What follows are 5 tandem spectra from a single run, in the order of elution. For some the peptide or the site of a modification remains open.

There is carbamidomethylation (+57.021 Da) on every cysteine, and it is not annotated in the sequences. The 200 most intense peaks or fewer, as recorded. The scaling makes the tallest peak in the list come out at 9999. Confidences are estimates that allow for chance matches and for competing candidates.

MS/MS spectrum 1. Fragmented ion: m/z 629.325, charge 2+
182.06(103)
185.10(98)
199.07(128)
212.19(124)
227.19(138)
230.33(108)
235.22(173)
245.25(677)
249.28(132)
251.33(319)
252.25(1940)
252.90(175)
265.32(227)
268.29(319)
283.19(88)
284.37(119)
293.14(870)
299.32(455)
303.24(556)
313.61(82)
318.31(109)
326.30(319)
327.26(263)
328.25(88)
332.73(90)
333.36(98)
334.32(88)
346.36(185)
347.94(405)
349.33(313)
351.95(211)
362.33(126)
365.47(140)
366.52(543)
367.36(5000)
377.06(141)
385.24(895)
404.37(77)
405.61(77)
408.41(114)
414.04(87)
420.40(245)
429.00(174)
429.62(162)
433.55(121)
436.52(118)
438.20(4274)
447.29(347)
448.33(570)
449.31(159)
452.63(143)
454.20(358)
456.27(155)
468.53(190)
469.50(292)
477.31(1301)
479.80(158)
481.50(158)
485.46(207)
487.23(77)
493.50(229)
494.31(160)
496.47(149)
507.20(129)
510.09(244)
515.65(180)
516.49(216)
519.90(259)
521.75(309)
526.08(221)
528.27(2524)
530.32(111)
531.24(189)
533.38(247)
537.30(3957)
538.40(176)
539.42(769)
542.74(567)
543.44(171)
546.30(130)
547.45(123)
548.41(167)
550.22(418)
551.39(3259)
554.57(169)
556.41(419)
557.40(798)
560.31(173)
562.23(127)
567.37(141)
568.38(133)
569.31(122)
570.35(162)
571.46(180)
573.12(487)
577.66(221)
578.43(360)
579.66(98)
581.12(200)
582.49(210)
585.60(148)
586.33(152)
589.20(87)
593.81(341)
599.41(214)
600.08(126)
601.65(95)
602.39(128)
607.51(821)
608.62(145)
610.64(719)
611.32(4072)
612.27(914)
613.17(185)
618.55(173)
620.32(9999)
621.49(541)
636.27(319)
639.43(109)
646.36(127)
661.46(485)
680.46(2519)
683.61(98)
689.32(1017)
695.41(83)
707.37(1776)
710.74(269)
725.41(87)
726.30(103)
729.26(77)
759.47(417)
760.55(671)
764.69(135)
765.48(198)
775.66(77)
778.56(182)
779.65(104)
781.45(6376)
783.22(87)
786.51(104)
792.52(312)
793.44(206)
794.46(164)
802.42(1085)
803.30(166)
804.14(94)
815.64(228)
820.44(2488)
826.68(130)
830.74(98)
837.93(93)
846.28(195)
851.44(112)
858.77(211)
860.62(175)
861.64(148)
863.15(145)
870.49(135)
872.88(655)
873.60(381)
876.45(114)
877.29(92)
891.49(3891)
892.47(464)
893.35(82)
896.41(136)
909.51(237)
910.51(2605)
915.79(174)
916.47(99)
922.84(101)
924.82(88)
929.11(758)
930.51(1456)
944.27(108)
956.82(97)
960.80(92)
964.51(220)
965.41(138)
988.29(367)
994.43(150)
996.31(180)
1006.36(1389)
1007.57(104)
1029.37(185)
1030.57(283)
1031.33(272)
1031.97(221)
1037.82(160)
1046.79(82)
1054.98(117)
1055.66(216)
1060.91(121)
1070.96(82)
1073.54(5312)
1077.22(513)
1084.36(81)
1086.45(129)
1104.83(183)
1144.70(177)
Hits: {"ALYETELADAR[+6.0201]": "almost certain"}
Source protein: Lamin-B1 (Lmnb1, P14733) | Taxon: Mus musculus
Explained peaks:
precursor-H2O++: 620.32
y7: 781.45
y9: 1073.54
y3: 367.36
y4: 438.20
y9++: 537.30
b8: 891.49
y5: 551.39
y8: 910.51
y9-H2O++: 528.27
y6: 680.46
b7: 820.44
y2: 252.25
b6: 707.37
b4: 477.31
b7-H2O: 802.42
b6-H2O: 689.32
b5: 578.43
y10++: 593.81
y3-H2O: 349.33
y5-H2O: 533.38
b7-H2O M+1: 803.30

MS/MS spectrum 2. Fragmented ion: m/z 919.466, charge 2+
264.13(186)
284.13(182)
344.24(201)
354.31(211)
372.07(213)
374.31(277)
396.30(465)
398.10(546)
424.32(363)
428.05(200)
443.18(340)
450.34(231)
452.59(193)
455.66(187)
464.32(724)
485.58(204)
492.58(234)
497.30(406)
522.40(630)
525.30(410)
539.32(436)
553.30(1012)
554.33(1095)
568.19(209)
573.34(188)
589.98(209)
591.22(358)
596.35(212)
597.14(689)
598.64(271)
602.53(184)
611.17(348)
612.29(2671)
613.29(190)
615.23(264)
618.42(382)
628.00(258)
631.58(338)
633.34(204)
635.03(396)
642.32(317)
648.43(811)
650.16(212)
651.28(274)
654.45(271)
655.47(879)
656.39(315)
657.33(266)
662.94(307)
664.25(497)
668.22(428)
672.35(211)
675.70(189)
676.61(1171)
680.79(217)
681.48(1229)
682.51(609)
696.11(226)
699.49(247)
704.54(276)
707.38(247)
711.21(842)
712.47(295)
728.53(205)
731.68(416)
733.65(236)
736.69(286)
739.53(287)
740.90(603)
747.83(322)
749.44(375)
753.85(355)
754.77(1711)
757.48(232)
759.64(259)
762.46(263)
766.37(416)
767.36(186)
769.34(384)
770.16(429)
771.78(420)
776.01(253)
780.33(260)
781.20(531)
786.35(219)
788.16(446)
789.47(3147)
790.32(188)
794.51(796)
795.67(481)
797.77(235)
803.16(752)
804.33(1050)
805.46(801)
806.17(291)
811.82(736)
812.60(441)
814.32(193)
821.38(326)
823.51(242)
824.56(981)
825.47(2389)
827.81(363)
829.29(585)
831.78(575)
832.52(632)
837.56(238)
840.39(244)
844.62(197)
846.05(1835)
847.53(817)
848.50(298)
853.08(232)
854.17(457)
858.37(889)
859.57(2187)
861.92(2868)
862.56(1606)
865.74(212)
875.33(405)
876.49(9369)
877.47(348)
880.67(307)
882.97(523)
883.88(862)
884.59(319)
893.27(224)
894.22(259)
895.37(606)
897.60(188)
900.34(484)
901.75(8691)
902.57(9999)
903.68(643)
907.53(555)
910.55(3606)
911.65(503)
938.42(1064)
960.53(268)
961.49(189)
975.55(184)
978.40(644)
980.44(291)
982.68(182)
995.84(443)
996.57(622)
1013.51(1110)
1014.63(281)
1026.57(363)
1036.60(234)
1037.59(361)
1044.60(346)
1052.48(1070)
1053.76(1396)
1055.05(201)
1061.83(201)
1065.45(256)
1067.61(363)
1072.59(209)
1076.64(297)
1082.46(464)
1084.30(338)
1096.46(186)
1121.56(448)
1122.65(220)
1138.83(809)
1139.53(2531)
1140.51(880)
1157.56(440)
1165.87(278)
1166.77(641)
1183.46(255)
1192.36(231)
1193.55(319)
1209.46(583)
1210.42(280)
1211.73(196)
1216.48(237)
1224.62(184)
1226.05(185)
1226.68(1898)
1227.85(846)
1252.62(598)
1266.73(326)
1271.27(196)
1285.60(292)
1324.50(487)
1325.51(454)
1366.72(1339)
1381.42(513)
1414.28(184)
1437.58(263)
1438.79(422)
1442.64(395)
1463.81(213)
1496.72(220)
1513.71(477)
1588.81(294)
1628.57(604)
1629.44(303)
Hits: {"TIEQNLSNINVSEADGK[+6.0201]": "almost certain"}
Source protein: Condensin complex subunit 2 (Ncaph, Q8C156) | Taxon: Mus musculus
Explained peaks:
precursor-H2O++: 910.55
y6: 612.29
y11: 1139.53
y8: 825.47
b11: 1226.68
y13: 1366.72
b6-H2O: 681.48
b9: 1013.51
y10: 1052.48
y9: 938.42
y11 M+1: 1140.51
b11 M+1: 1227.85
y7: 711.21
b6-H2O M+1: 682.51
y12: 1252.62
b14: 1513.71
y4: 396.30
y11-H2O: 1121.56
y5: 525.30
b13: 1442.64
b7-NH3: 769.34
b9 M+1: 1014.63
b14-NH3: 1496.72
y11-H2O M+1: 1122.65
b7: 786.35
b5-H2O: 568.19
b3: 344.24
y6 M+1: 613.29

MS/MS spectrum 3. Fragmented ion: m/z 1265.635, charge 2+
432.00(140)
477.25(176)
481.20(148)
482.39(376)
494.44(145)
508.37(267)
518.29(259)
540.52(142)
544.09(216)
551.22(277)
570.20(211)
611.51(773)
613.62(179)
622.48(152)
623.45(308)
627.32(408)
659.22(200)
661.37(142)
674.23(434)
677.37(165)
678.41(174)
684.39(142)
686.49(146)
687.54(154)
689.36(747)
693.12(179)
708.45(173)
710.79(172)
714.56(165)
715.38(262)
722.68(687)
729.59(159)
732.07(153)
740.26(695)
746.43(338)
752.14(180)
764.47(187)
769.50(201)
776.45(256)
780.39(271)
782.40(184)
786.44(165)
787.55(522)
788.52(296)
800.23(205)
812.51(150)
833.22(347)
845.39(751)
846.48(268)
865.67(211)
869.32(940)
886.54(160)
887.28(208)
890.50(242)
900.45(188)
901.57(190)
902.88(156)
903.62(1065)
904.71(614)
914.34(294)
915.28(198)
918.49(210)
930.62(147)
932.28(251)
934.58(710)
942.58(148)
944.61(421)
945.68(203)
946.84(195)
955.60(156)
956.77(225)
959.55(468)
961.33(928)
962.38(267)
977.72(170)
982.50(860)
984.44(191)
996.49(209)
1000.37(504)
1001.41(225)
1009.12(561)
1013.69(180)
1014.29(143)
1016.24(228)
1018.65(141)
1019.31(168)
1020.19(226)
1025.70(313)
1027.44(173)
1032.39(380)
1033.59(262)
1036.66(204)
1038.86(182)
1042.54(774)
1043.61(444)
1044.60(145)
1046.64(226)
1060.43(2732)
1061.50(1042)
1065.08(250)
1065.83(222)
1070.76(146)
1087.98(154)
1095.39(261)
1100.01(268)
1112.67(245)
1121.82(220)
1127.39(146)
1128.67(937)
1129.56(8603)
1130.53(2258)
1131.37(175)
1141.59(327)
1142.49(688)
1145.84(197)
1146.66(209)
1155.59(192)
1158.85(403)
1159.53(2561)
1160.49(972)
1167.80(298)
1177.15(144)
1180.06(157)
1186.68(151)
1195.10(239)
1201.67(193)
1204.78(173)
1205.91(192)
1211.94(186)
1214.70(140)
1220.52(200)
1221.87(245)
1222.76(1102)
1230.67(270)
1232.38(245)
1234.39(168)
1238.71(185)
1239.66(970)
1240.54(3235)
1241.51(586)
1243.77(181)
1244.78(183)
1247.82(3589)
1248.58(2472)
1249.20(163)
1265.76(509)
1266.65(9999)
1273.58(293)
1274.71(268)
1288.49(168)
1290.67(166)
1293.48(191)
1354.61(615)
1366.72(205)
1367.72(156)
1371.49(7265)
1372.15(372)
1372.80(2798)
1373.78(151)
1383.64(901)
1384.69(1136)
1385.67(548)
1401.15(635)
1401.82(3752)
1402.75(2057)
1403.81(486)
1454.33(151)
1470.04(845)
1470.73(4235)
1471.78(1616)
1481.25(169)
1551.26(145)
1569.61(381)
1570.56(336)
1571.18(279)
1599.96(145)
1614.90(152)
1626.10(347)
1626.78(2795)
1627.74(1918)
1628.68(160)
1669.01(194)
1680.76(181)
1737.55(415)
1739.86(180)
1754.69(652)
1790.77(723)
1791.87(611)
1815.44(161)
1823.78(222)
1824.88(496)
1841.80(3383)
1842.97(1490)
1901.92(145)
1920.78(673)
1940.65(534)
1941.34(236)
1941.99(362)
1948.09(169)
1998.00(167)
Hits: {"YAELLVSQGVVNQPEYEEEISK[+6.0201]": "almost certain"}
Source protein: 2-oxoglutarate dehydrogenase complex component E1 (Ogdh, Q60597) | Taxon: Mus musculus
Explained peaks:
y9: 1129.56
y11: 1371.49
y12: 1470.73
b13: 1401.82
y16: 1841.80
y10-NH3: 1240.54
y14: 1626.78
b10: 1060.43
b11: 1159.53
y9 M+1: 1130.53
b13 M+1: 1402.75
y12 M+1: 1471.78
y16 M+1: 1842.97
b13-NH3: 1384.69
y7: 903.62
b10 M+1: 1061.50
b11 M+1: 1160.49
y10-H2O: 1239.66
b9: 961.33
b13-H2O: 1383.64
b10-H2O: 1042.54
y5: 611.51
b6: 689.36
b16: 1790.77
y6: 740.26
b11-NH3: 1142.49
y11-NH3: 1354.61
y7 M+1: 904.71
b16 M+1: 1791.87
y10-NH3 M+1: 1241.51
b13-NH3 M+1: 1385.67
y8: 1032.39
y4: 482.39
b11-H2O: 1141.59
b12: 1273.58
b12 M+1: 1274.71
b9 M+1: 962.38
b7: 776.45
y16-H2O: 1823.78
b4: 477.25

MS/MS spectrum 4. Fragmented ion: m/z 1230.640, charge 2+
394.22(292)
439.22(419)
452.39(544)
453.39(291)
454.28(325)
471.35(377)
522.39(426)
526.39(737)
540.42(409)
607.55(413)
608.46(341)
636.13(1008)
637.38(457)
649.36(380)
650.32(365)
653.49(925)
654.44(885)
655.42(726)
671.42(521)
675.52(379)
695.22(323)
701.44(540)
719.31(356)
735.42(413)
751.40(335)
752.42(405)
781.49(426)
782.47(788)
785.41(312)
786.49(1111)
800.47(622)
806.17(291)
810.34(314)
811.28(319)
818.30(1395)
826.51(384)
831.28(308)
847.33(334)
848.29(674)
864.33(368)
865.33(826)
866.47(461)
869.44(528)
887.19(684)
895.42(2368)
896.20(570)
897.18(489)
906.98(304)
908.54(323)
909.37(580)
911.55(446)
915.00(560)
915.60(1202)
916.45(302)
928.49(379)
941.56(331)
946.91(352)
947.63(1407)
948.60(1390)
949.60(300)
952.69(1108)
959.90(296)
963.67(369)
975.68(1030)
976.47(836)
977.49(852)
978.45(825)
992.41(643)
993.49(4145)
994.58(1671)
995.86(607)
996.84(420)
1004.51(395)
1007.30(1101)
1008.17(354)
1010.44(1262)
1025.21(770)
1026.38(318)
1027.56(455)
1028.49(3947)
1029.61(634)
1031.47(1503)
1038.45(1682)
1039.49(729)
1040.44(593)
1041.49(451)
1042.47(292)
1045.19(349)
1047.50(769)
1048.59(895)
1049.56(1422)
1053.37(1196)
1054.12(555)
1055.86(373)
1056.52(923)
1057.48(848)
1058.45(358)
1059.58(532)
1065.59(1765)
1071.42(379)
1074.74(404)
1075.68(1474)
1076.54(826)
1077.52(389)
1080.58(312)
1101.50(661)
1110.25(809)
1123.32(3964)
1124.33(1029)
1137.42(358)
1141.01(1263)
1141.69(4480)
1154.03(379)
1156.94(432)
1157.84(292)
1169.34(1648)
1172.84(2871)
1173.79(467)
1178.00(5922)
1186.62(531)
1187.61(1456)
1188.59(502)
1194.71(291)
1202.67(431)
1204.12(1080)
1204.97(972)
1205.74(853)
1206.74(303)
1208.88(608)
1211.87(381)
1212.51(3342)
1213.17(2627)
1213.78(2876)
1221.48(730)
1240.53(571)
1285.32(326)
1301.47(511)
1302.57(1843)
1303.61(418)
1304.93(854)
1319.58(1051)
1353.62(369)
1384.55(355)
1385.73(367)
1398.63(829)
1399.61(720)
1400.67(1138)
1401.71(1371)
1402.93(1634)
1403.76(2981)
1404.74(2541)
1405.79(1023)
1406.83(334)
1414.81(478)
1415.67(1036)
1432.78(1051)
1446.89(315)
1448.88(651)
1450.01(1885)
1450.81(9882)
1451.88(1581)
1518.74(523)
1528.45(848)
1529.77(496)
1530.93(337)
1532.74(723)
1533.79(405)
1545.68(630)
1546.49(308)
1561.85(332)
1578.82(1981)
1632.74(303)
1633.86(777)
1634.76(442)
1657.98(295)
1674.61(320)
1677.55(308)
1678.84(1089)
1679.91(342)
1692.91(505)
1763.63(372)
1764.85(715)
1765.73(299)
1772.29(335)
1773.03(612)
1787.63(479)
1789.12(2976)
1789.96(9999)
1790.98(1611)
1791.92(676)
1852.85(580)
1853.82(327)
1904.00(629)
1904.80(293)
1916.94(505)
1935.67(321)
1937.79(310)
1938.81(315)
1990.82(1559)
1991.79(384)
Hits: {"QLIDSNPNQPLVILEMESGASAK[+6.0201]": "almost certain"}
Source protein: Alanine--tRNA ligase, cytoplasmic (Aars1, Q8BGQ7) | Taxon: Mus musculus
Explained peaks:
y17: 1789.96
y14: 1450.81
y11: 1141.69
b9-NH3: 993.49
y10: 1028.49
y17++: 895.42
y15: 1578.82
b9-NH3 M+1: 994.58
y17 M+1: 1790.98
y14 M+1: 1451.88
b9: 1010.44
y8: 786.49
y18++: 952.69
b12: 1319.58
b13: 1432.78
b13-NH3: 1415.67
b6-H2O: 653.49
b8-NH3: 865.33
y21++: 1110.25
y6: 526.39
b9-H2O: 992.41
y10 M+1: 1029.61
y18: 1904.00
b6: 671.42
y16: 1692.91
b17-H2O: 1916.94
b13-H2O: 1414.81
b8-NH3 M+1: 866.47
b11-H2O: 1202.67
y5: 439.22
b7-NH3: 751.40
y15-NH3: 1561.85
b15-NH3: 1657.98
y18 M+1: 1904.80

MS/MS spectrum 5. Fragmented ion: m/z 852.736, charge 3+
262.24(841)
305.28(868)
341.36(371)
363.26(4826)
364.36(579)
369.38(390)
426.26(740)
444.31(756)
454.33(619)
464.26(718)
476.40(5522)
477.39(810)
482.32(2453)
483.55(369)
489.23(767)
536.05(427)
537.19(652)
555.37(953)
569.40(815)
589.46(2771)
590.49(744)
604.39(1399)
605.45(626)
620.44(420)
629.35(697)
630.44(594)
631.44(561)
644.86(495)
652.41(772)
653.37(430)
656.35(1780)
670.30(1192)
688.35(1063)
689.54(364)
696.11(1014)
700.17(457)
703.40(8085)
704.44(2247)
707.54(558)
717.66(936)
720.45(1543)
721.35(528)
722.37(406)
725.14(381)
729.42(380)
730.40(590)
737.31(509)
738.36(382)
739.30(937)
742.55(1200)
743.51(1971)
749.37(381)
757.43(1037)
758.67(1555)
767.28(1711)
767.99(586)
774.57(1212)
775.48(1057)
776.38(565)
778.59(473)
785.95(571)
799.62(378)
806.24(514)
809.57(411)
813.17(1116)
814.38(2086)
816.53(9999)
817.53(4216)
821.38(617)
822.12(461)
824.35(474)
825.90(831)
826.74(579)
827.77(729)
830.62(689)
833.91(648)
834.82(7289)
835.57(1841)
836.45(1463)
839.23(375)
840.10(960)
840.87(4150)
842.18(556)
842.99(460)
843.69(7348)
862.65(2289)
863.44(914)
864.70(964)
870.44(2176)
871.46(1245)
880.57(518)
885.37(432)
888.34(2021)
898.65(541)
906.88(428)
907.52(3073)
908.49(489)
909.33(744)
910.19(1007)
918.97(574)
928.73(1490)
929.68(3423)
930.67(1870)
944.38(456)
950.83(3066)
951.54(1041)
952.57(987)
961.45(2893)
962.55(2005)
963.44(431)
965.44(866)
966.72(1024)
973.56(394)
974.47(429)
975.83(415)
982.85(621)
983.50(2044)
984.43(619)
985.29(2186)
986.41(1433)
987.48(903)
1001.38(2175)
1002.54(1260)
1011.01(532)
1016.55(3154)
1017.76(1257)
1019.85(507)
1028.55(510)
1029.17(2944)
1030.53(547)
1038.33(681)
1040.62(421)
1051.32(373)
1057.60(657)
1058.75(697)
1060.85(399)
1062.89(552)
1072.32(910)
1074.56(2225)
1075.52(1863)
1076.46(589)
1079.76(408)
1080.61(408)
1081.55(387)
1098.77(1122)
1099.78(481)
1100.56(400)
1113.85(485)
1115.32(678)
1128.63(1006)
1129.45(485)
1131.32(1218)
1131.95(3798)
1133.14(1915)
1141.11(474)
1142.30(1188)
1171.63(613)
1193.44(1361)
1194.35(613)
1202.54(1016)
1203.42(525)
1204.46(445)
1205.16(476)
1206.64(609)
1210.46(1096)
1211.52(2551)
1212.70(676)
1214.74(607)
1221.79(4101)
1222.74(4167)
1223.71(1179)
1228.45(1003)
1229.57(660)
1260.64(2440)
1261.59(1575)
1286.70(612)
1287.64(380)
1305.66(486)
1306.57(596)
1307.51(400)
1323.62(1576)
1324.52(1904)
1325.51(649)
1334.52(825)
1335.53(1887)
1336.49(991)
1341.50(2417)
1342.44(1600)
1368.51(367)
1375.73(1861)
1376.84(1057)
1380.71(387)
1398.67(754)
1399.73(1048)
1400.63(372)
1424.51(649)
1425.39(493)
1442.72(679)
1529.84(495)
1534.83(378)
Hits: no peptide assigned

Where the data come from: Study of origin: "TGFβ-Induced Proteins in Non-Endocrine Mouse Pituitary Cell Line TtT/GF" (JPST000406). Organism: Mus musculus. The study asks which proteins are induced by TGFβ in the mouse pituitary cell line TtT/GF, which has folliculostellate and pericyte-like properties. SILAC was used: vehicle-treated cells in light medium were mixed with heavy-labelled cells treated with TGFβ or with the TGFβ receptor I inhibitor SB431542, in three experiments, with fractionated samples measured twice. Conditions of this sample: strain: TtT/GF; material: cultured cells; silac mix: vehicle (light) and SB431542 TGFβ receptor I inhibitor (heavy); fraction: fraction 2. The protease used was trypsin. The measurements were made on LTQ Orbitrap. The fragment scans are low resolution (about ±0.5 m/z).